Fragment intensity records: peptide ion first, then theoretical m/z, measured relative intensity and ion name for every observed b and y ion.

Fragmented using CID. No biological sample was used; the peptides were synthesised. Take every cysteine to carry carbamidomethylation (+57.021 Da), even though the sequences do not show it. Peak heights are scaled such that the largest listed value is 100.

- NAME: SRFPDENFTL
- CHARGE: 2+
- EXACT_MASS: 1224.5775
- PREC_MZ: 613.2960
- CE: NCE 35
|| m/z (Th) || relative abundance || annotation ||
|| 233.15 || 14 || y2 ||
|| 244.14 || 4 || b2 ||
|| 302.15 || 1 || b5²⁺ ||
|| 366.67 || 1 || b6²⁺ ||
|| 380.22 || 2 || y3 ||
|| 391.21 || 4 || b3 ||
|| 423.69 || 1 || b7²⁺ ||
|| 488.26 || 3 || b4 ||
|| 494.26 || 2 || y4 ||
|| 497.22 || 6 || b8²⁺ ||
|| 547.75 || 100 || b9²⁺ ||
|| 603.29 || 5 || b5 ||
|| 623.30 || 1 || y5 ||
|| 732.33 || 6 || b6 ||
|| 835.38 || 4 || y7 ||
|| 846.37 || 6 || b7 ||
|| 982.45 || 6 || y8 ||
|| 993.44 || 28 || b8 ||
|| 1094.49 || 6 || b9 ||

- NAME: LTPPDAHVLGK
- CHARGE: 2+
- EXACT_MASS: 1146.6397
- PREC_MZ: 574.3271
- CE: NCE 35
|| m/z (Th) || relative abundance || annotation ||
|| 204.13 || 1 || y2 ||
|| 215.14 || 1 || b2 ||
|| 317.22 || 1 || y3 ||
|| 370.21 || 1 || y7²⁺ ||
|| 409.24 || 1 || b4 ||
|| 416.22 || 1 || b8²⁺ ||
|| 416.29 || 1 || y4 ||
|| 467.26 || 100 || y9²⁺ ||
|| 472.76 || 1 || b9²⁺ ||
|| 501.27 || 1 || b10²⁺ ||
|| 517.79 || 1 || y10²⁺ ||
|| 553.35 || 1 || y5 ||
|| 595.31 || 1 || b6 ||
|| 624.38 || 1 || y6 ||
|| 732.37 || 1 || b7 ||
|| 739.41 || 1 || y7 ||
|| 831.44 || 1 || b8 ||
|| 836.46 || 1 || y8 ||
|| 933.52 || 6 || y9 ||
|| 944.52 || 1 || b9 ||
|| 1001.54 || 1 || b10 ||
|| 1034.56 || 1 || y10 ||

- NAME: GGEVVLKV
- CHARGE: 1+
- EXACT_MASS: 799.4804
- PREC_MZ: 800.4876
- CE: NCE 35
|| m/z (Th) || relative abundance || annotation ||
|| 244.09 || 5 || b3 ||
|| 246.18 || 7 || y2 ||
|| 343.16 || 33 || b4 ||
|| 359.27 || 23 || y3 ||
|| 442.23 || 66 || b5 ||
|| 458.33 || 14 || y4 ||
|| 555.31 || 100 || b6 ||
|| 557.40 || 16 || y5 ||
|| 683.41 || 10 || b7 ||
|| 686.44 || 2 || y6 ||
|| 743.47 || 1 || y7 ||

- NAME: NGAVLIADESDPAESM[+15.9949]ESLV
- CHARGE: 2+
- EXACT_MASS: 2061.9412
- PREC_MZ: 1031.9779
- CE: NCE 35
|| m/z (Th) || relative abundance || annotation ||
|| 342.18 || 4 || b4 ||
|| 447.24 || 1 || y4 ||
|| 455.26 || 8 || b5 ||
|| 568.35 || 22 || b6 ||
|| 594.28 || 3 || y5 ||
|| 639.38 || 10 || b7 ||
|| 681.31 || 11 || y6 ||
|| 754.41 || 12 || b8 ||
|| 810.35 || 9 || y7 ||
|| 881.39 || 5 || y8 ||
|| 883.45 || 15 || b9 ||
|| 970.48 || 27 || b10 ||
|| 978.44 || 94 || y9 ||
|| 1085.51 || 100 || b11 ||
|| 1093.47 || 20 || y10 ||
|| 1180.50 || 11 || y11 ||
|| 1182.56 || 1 || b12 ||
|| 1253.60 || 13 || b13 ||
|| 1309.55 || 6 || y12 ||
|| 1382.64 || 49 || b14 ||
|| 1424.57 || 13 || y13 ||
|| 1469.68 || 4 || b15 ||
|| 1495.61 || 42 || y14 ||
|| 1608.69 || 14 || y15 ||
|| 1616.71 || 7 || b16 ||
|| 1721.78 || 14 || y16 ||
|| 1745.75 || 5 || b17 ||
|| 1820.85 || 2 || y17 ||
|| 1832.79 || 4 || b18 ||

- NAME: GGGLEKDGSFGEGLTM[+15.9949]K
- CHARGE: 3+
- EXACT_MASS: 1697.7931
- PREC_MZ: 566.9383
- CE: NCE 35
|| m/z (Th) || relative abundance || annotation ||
|| 172.07 || 1 || b3 ||
|| 198.10 || 1 || y3²⁺ ||
|| 271.65 || 1 || b6²⁺ ||
|| 283.15 || 3 || y5²⁺ ||
|| 285.16 || 13 || b4 ||
|| 294.15 || 13 || y2 ||
|| 329.16 || 3 || b7²⁺ ||
|| 347.68 || 8 || y6²⁺ ||
|| 376.19 || 43 || y7²⁺ ||
|| 395.20 || 67 || y3 ||
|| 401.19 || 12 || b9²⁺ ||
|| 414.20 || 13 || b5 ||
|| 449.72 || 56 || y8²⁺ ||
|| 474.72 || 22 || b10²⁺ ||
|| 493.24 || 6 || y9²⁺ ||
|| 503.24 || 28 || b11²⁺ ||
|| 508.28 || 23 || y4 ||
|| 521.75 || 5 || y10²⁺ ||
|| 542.29 || 12 || b6 ||
|| 565.30 || 1 || y5 ||
|| 579.26 || 4 || y11²⁺ ||
|| 596.27 || 26 || b13²⁺ ||
|| 643.31 || 39 || y12²⁺ ||
|| 652.81 || 27 || b14²⁺ ||
|| 657.32 || 5 || b7 ||
|| 694.34 || 42 || y6 ||
|| 703.33 || 17 || b15²⁺ ||
|| 707.83 || 100 || y13²⁺ ||
|| 714.34 || 6 || b8 ||
|| 751.37 || 86 || y7 ||
|| 764.37 || 12 || y14²⁺ ||
|| 776.85 || 22 || b16²⁺ ||
|| 792.88 || 19 || y15²⁺ ||
|| 801.37 || 32 || b9 ||
|| 821.39 || 2 || y16²⁺ ||
|| 898.43 || 8 || y8 ||
|| 948.44 || 36 || b10 ||
|| 985.47 || 1 || y9 ||
|| 1005.46 || 9 || b11 ||
|| 1042.49 || 1 || y10 ||
|| 1134.51 || 1 || b12 ||
|| 1157.51 || 1 || y11 ||
|| 1191.53 || 1 || b13 ||
|| 1285.61 || 1 || y12 ||
|| 1304.61 || 1 || b14 ||

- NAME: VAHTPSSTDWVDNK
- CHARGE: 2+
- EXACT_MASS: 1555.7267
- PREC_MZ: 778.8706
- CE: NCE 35
|| m/z (Th) || relative abundance || annotation ||
|| 261.16 || 6 || y2 ||
|| 308.17 || 7 || b3 ||
|| 376.18 || 4 || y3 ||
|| 391.20 || 3 || b8²⁺ ||
|| 409.22 || 23 || b4 ||
|| 439.21 || 1 || y7²⁺ ||
|| 475.25 || 4 || y4 ||
|| 506.27 || 1 || b5 ||
|| 526.24 || 1 || y9²⁺ ||
|| 574.76 || 2 || y10²⁺ ||
|| 591.28 || 1 || b11²⁺ ||
|| 593.30 || 1 || b6 ||
|| 625.29 || 2 || y11²⁺ ||
|| 648.80 || 1 || b12²⁺ ||
|| 661.33 || 20 || y5 ||
|| 680.34 || 1 || b7 ||
|| 693.82 || 41 || y12²⁺ ||
|| 705.82 || 2 || b13²⁺ ||
|| 729.34 || 6 || y13²⁺ ||
|| 781.38 || 1 || b8 ||
|| 877.41 || 3 || y7 ||
|| 896.41 || 11 || b9 ||
|| 964.44 || 3 || y8 ||
|| 1051.47 || 3 || y9 ||
|| 1082.49 || 6 || b10 ||
|| 1148.52 || 100 || y10 ||
|| 1181.56 || 8 || b11 ||
|| 1249.57 || 22 || y11 ||
|| 1296.59 || 16 || b12 ||
|| 1386.63 || 1 || y12 ||
|| 1410.63 || 3 || b13 ||

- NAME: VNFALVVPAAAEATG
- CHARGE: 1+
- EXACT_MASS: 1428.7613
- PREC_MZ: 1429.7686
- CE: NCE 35
|| m/z (Th) || relative abundance || annotation ||
|| 432.22 || 1 || b4 ||
|| 448.20 || 1 || y5 ||
|| 519.24 || 1 || y6 ||
|| 545.31 || 6 || b5 ||
|| 644.38 || 16 || b6 ||
|| 687.33 || 100 || y8 ||
|| 743.45 || 22 || b7 ||
|| 786.40 || 37 || y9 ||
|| 840.50 || 3 || b8 ||
|| 885.47 || 5 || y10 ||
|| 911.53 || 5 || b9 ||
|| 982.57 || 25 || b10 ||
|| 998.55 || 5 || y11 ||
|| 1053.61 || 27 || b11 ||
|| 1069.59 || 4 || y12 ||
|| 1182.65 || 43 || b12 ||
|| 1216.66 || 3 || y13 ||
|| 1253.69 || 78 || b13 ||
|| 1330.70 || 1 || y14 ||
|| 1354.74 || 93 || b14 ||

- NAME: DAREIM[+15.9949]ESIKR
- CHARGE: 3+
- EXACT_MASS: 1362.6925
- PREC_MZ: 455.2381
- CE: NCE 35
|| m/z (Th) || relative abundance || annotation ||
|| 152.11 || 1 || y2²⁺ ||
|| 172.09 || 3 || b3²⁺ ||
|| 175.12 || 49 || y1 ||
|| 187.07 || 8 || b2 ||
|| 208.65 || 4 || y3²⁺ ||
|| 236.61 || 1 || b4²⁺ ||
|| 252.17 || 88 || y4²⁺ ||
|| 293.15 || 4 || b5²⁺ ||
|| 303.21 || 56 || y2 ||
|| 316.69 || 13 || y5²⁺ ||
|| 343.17 || 16 || b3 ||
|| 366.67 || 19 || b6²⁺ ||
|| 431.19 || 81 || b7²⁺ ||
|| 446.75 || 34 || y7²⁺ ||
|| 472.22 || 35 || b4 ||
|| 474.71 || 10 || b8²⁺ ||
|| 503.33 || 100 || y4 ||
|| 511.27 || 28 || y8²⁺ ||
|| 531.25 || 3 || b9²⁺ ||
|| 585.30 || 81 || b5 ||
|| 589.32 || 28 || y9²⁺ ||
|| 624.84 || 5 || y10²⁺ ||
|| 632.37 || 100 || y5 ||
|| 732.33 || 18 || b6 ||
|| 779.41 || 7 || y6 ||
|| 861.38 || 17 || b7 ||
|| 892.49 || 1 || y7 ||
|| 948.41 || 3 || b8 ||
|| 1061.49 || 4 || b9 ||

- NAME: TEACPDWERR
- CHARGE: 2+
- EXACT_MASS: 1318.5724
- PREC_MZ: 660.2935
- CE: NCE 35
|| m/z (Th) || relative abundance || annotation ||
|| 231.10 || 12 || b2 ||
|| 302.13 || 9 || b3 ||
|| 331.22 || 27 || y2 ||
|| 381.19 || 1 || y5²⁺ ||
|| 429.71 || 13 || y6²⁺ ||
|| 460.26 || 2 || y3 ||
|| 462.17 || 18 || b4 ||
|| 509.73 || 5 || y7²⁺ ||
|| 545.25 || 100 || y8²⁺ ||
|| 559.22 || 2 || b5 ||
|| 573.24 || 2 || b9²⁺ ||
|| 609.77 || 5 || y9²⁺ ||
|| 646.34 || 79 || y4 ||
|| 674.24 || 12 || b6 ||
|| 761.37 || 2 || y5 ||
|| 858.42 || 9 || y6 ||
|| 860.32 || 2 || b7 ||
|| 989.37 || 12 || b8 ||
|| 1018.45 || 1 || y7 ||
|| 1089.49 || 1 || y8 ||
|| 1145.47 || 11 || b9 ||

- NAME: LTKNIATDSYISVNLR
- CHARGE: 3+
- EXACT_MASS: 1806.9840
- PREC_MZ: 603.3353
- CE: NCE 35
|| m/z (Th) || relative abundance || annotation ||
|| 172.12 || 1 || b3²⁺ ||
|| 175.12 || 1 || y1 ||
|| 215.14 || 1 || b2 ||
|| 229.14 || 1 || b4²⁺ ||
|| 251.16 || 1 || y4²⁺ ||
|| 288.20 || 3 || y2 ||
|| 294.68 || 1 || y5²⁺ ||
|| 321.20 || 1 || b6²⁺ ||
|| 343.23 || 1 || b3 ||
|| 351.22 || 11 || y6²⁺ ||
|| 371.73 || 1 || b7²⁺ ||
|| 402.25 || 17 || y3 ||
|| 429.24 || 4 || b8²⁺ ||
|| 432.75 || 4 || y7²⁺ ||
|| 457.28 || 1 || b4 ||
|| 472.76 || 8 || b9²⁺ ||
|| 476.27 || 3 || y8²⁺ ||
|| 501.31 || 27 || y4 ||
|| 533.78 || 2 || y9²⁺ ||
|| 554.29 || 38 || b10²⁺ ||
|| 570.36 || 8 || b5 ||
|| 584.30 || 8 || y10²⁺ ||
|| 588.35 || 100 || y5 ||
|| 610.83 || 4 || b11²⁺ ||
|| 619.82 || 2 || y11²⁺ ||
|| 641.40 || 6 || b6 ||
|| 654.35 || 10 || b12²⁺ ||
|| 676.36 || 1 || y12²⁺ ||
|| 701.43 || 67 || y6 ||
|| 703.88 || 7 || b13²⁺ ||
|| 733.39 || 1 || y13²⁺ ||
|| 742.45 || 5 || b7 ||
|| 760.90 || 6 || b14²⁺ ||
|| 797.43 || 4 || y14²⁺ ||
|| 817.44 || 5 || b15²⁺ ||
|| 857.47 || 4 || b8 ||
|| 864.49 || 8 || y7 ||
|| 944.50 || 5 || b9 ||
|| 951.53 || 3 || y8 ||
|| 1066.55 || 1 || y9 ||
|| 1107.57 || 15 || b10 ||
|| 1167.60 || 1 || y10 ||
|| 1220.65 || 1 || b11 ||
|| 1238.64 || 1 || y11 ||
|| 1307.68 || 1 || b12 ||
|| 1406.75 || 1 || b13 ||

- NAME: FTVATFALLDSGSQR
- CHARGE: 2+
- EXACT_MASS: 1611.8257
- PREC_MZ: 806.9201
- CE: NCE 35
|| m/z (Th) || relative abundance || annotation ||
|| 249.12 || 1 || b2 ||
|| 303.18 || 4 || y2 ||
|| 348.19 || 1 || b3 ||
|| 390.21 || 15 || y3 ||
|| 419.23 || 3 || b4 ||
|| 438.23 || 1 || y8²⁺ ||
|| 447.23 || 26 || y4 ||
|| 473.75 || 1 || y9²⁺ ||
|| 520.28 || 3 || b5 ||
|| 534.26 || 38 || y5 ||
|| 547.29 || 1 || y10²⁺ ||
|| 597.81 || 1 || y11²⁺ ||
|| 633.33 || 1 || y12²⁺ ||
|| 649.29 || 100 || y6 ||
|| 667.34 || 6 || b6 ||
|| 682.86 || 4 || y13²⁺ ||
|| 733.39 || 1 || y14²⁺ ||
|| 738.38 || 7 || b7 ||
|| 762.37 || 54 || y7 ||
|| 851.47 || 11 || b8 ||
|| 875.46 || 39 || y8 ||
|| 946.50 || 76 || y9 ||
|| 964.55 || 18 || b9 ||
|| 1079.58 || 23 || b10 ||
|| 1093.56 || 23 || y10 ||
|| 1166.61 || 16 || b11 ||
|| 1194.61 || 16 || y11 ||
|| 1223.63 || 7 || b12 ||
|| 1265.65 || 7 || y12 ||
|| 1310.66 || 3 || b13 ||
|| 1364.72 || 2 || y13 ||
|| 1438.72 || 3 || b14 ||
|| 1465.76 || 1 || y14 ||